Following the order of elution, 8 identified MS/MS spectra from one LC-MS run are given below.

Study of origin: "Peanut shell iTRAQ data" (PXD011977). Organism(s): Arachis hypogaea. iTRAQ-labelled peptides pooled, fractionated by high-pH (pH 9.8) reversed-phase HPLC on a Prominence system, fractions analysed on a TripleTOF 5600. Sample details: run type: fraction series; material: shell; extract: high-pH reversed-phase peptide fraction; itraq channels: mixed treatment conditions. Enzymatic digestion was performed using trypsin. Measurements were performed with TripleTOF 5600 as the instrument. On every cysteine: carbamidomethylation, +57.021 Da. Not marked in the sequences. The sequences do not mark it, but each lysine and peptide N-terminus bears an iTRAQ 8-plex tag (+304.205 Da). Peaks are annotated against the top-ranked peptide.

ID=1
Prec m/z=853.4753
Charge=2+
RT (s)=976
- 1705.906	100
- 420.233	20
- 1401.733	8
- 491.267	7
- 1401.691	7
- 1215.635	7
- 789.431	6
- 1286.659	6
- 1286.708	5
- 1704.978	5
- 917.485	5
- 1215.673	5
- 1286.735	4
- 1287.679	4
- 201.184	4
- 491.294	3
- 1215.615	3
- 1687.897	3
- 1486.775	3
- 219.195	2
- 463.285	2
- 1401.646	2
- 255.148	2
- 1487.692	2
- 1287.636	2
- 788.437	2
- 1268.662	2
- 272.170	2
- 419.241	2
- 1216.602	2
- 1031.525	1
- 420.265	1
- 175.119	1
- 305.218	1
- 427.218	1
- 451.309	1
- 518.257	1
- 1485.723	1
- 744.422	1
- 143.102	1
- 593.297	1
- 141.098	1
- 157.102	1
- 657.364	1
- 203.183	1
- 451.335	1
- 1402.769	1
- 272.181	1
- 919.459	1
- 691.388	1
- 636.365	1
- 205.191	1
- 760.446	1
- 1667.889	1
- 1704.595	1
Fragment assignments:
* 175.12 = y1
* 272.17 = y2
* 593.30 = y5
* 789.43 = y7
* 1031.53 = y9
* 1215.64 = y11
* 1286.66 = y12
* 420.23 = b1
* 491.27 = b2
* 788.44 = b5
* 917.49 = b6
* 255.15 = y2-NH3
* 1268.66 = y12-H2O
* 657.36 = b4-H2O
* 463.29 = a2
* 760.45 = a5
* 427.22 = PSIE internal
* 518.26 = PVSYA internal
Candidate: DAPSIEPVSYAPR
P(correct): 99%
Monoisotopic mass: 1704.8990 Da | Error: +21.7 ppm | Intensity explained: 27%

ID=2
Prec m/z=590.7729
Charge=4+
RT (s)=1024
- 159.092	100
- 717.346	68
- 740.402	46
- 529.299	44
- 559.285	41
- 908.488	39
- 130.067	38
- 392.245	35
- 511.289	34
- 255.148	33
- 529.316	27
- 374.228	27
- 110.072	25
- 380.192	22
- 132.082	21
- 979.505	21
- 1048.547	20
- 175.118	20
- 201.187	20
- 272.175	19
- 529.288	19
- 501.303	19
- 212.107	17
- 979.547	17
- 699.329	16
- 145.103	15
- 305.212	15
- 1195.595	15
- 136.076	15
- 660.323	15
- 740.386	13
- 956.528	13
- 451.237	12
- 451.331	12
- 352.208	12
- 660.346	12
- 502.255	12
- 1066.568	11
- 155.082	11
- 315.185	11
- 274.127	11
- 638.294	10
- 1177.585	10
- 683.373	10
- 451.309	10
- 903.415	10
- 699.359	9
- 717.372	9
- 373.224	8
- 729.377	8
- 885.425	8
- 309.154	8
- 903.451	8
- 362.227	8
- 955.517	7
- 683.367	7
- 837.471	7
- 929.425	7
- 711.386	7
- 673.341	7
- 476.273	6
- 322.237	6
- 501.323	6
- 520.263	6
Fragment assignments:
* 175.12 = y1
* 272.18 = y2
* 373.22 = y3
* 502.26 = y4
* 559.29 = y5
* 660.32 = y6
* 717.35 = y7
* 903.42 = y8
* 392.25 = b1
* 529.30 = b2
* 683.37 = b4
* 740.40 = b5
* 908.49 = b7
* 1066.57 = b9
* 1195.60 = b10
* 255.15 = y2-NH3
* 699.33 = y7-H2O
* 885.43 = y8-H2O
* 511.29 = b2-H2O
* 1048.55 = b9-H2O
* 1177.59 = b10-H2O
* 501.30 = a2
* 155.08 = PG internal
* 309.15 = PGGP internal
* 380.19 = PGGPA internal
* 110.07 = H immonium
* 159.09 = W immonium
* 305.21 = intact tag
Candidate: SHPGGPAASEFDWGTGETPR
P(correct): 99%
Monoisotopic mass: 2359.1136 Da | Error: -21.6 ppm | Intensity explained: 61%

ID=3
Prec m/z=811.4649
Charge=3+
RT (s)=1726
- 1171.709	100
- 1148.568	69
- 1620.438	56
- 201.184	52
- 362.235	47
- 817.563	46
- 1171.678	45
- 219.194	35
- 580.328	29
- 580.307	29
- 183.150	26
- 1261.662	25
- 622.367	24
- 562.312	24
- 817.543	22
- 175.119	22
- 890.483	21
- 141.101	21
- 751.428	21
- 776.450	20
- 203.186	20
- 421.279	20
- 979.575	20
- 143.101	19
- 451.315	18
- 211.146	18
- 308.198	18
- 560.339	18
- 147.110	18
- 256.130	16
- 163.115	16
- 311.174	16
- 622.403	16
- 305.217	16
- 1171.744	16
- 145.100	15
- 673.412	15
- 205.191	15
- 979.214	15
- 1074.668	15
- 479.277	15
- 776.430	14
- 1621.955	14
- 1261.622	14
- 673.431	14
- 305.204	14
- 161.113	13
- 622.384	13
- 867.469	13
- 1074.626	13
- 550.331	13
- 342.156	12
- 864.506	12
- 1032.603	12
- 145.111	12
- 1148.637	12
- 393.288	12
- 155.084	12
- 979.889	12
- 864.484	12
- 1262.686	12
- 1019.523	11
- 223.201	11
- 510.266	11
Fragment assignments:
* 451.32 = y1
* 622.38 = y4
* 751.43 = y5
* 864.51 = y6
* 1074.63 = y8
* 1171.71 = y9
* 479.28 = b2
* 580.33 = b3
* 776.45 = b5
* 890.48 = b6
* 1019.52 = b7
* 1148.57 = b8
* 1261.66 = b9
* 562.31 = b3-H2O
* 308.20 = IPP internal
* 421.28 = IPPL internal
Candidate: SSTPVNEEIPPLLEGGGK
P(correct): 99%
Monoisotopic mass: 2431.3420 Da | Error: +12.7 ppm | Intensity explained: 31%

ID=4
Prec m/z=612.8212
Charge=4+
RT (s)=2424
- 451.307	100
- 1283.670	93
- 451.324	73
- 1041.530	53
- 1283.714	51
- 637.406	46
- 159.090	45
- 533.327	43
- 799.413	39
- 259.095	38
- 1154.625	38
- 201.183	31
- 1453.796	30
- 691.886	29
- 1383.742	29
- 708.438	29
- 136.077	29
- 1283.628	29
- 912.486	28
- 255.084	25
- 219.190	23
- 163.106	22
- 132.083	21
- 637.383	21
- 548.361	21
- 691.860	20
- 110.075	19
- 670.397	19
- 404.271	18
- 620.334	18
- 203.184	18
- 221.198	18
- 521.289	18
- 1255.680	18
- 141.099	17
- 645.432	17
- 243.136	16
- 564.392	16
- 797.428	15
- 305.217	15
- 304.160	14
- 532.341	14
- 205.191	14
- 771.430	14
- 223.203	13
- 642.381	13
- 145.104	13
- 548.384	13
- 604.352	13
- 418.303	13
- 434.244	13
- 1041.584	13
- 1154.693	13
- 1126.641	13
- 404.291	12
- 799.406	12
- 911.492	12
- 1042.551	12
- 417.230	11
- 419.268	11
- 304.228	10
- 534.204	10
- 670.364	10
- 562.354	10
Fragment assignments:
* 451.32 = y1
* 637.41 = y2
* 708.44 = y3
* 404.29 = b1
* 533.33 = b2
* 670.40 = b3
* 799.41 = b4
* 521.29 = b6²⁺
* 1154.63 = b7
* 1283.67 = b8
* 691.89 = b9²⁺
* 1453.80 = b10
* 797.43 = b12-H2O²⁺
* 642.38 = a3
* 110.08 = H immonium
* 159.09 = W immonium
* 305.22 = intact tag
Candidate: VEHELELEVAASEAWK
P(correct): 99%
Monoisotopic mass: 2447.3158 Da | Error: -24.5 ppm | Intensity explained: 37% | Protein's organism: Arachis hypogaea

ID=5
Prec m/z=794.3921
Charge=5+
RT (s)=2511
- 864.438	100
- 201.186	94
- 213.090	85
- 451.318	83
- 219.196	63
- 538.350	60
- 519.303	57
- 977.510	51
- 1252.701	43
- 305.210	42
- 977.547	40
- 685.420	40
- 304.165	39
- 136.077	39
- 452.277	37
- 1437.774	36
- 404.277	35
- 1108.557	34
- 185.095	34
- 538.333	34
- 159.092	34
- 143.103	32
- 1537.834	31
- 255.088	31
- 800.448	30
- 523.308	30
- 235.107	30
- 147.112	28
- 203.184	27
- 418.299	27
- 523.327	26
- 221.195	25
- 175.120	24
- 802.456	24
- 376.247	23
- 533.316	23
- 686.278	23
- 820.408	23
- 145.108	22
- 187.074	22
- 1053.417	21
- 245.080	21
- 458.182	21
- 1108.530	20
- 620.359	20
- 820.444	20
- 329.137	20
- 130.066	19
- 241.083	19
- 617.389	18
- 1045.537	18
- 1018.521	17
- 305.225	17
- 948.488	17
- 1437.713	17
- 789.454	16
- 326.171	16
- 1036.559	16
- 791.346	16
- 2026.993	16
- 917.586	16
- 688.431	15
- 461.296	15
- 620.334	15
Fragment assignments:
* 451.32 = y1
* 538.35 = y2
* 685.42 = y3
* 800.45 = y4
* 1045.54 = y7
* 404.28 = b1
* 519.30 = b2
* 820.41 = b4
* 1252.70 = b5
* 1537.83 = b7
* 326.17 = PDL internal
* 159.09 = W immonium
* 305.21 = intact tag
Candidate: VDWDKWVDEDEEEGAGEPDLGGMDFSK
P(correct): 90%
Monoisotopic mass: 3966.8874 Da | Error: +9.3 ppm | Intensity explained: 25%

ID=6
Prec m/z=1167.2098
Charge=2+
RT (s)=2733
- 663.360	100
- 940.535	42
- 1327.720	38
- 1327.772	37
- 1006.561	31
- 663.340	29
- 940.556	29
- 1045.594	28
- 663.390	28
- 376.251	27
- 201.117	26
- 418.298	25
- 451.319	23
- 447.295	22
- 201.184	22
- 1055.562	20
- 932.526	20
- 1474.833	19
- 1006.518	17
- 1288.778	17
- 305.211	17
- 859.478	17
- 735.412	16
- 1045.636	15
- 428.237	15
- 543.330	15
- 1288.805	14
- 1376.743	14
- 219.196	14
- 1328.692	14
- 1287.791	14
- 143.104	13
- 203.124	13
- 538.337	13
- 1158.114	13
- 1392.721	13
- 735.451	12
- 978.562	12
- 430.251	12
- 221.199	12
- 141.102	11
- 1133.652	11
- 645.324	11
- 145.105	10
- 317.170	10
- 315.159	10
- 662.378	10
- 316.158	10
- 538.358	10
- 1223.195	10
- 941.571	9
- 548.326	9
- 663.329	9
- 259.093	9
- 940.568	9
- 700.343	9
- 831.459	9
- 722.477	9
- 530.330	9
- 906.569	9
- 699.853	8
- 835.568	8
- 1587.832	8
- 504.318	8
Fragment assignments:
* 451.32 = y1
* 538.36 = y2
* 722.48 = y4
* 835.57 = y5
* 1288.78 = y9
* 418.30 = b1
* 932.53 = b6
* 1045.64 = b7
Candidate: ILQSEGIPENILALSK
P(correct): 90%
Monoisotopic mass: 2332.3827 Da | Error: +9.6 ppm | Intensity explained: 11% | Protein's organism: Arachis hypogaea

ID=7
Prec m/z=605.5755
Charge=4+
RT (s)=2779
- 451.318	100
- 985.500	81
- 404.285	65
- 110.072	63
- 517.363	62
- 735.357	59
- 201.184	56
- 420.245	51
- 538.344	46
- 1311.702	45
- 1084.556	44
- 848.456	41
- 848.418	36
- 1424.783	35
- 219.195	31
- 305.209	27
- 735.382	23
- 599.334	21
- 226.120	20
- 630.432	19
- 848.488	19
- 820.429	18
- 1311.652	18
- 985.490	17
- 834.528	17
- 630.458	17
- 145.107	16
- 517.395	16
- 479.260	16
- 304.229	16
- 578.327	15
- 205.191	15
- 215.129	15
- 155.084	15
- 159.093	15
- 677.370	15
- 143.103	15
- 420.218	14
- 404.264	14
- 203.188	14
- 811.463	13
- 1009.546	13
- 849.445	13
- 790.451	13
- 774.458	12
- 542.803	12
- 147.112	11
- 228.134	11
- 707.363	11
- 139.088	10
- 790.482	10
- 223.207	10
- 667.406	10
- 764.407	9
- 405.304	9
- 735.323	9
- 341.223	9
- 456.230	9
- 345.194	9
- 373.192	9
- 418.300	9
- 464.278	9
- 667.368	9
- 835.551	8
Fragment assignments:
* 451.32 = y1
* 538.34 = y2
* 667.41 = y3
* 667.37 = y14³⁺
* 420.25 = b1
* 735.36 = b3
* 848.46 = b4
* 985.50 = b5
* 1084.56 = b6
* 599.33 = b7²⁺
* 1311.70 = b8
* 1424.78 = b9
* 764.41 = y4-NH3
* 811.46 = b11-NH3²⁺
* 578.33 = a2
* 707.36 = a3
* 228.13 = LN internal
* 479.26 = ELHV internal
* 110.07 = H immonium
* 159.09 = W immonium
Candidate: DWELHVLNLLTNESK
P(correct): 99%
Monoisotopic mass: 2418.3368 Da | Error: -26.4 ppm | Intensity explained: 47%

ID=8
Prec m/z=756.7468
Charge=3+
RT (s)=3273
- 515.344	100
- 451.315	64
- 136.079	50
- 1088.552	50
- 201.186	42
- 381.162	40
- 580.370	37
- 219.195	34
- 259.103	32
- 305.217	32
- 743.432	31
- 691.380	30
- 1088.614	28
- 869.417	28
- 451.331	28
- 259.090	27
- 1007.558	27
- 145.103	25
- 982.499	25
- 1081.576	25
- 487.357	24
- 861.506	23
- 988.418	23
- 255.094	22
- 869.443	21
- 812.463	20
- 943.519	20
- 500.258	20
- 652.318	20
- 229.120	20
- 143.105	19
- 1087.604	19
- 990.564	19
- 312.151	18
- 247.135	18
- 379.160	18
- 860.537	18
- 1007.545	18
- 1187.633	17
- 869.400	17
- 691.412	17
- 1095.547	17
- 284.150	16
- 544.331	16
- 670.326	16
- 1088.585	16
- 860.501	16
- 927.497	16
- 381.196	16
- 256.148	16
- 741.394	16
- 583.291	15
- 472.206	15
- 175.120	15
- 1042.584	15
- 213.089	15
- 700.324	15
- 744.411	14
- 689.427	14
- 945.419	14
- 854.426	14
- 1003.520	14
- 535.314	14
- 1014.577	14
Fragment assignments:
* 175.12 = y1
* 1088.59 = y9
* 1187.63 = y10
* 583.29 = b2
* 670.33 = b3
* 869.44 = b5
* 982.50 = b6
* 1081.58 = b7
* 691.38 = y12-H2O²⁺
* 652.32 = b3-H2O
Candidate: DYSAQLVVPDVLEFVNR
P(correct): 90%
Monoisotopic mass: 2267.2105 Da | Error: +3.6 ppm | Intensity explained: 13%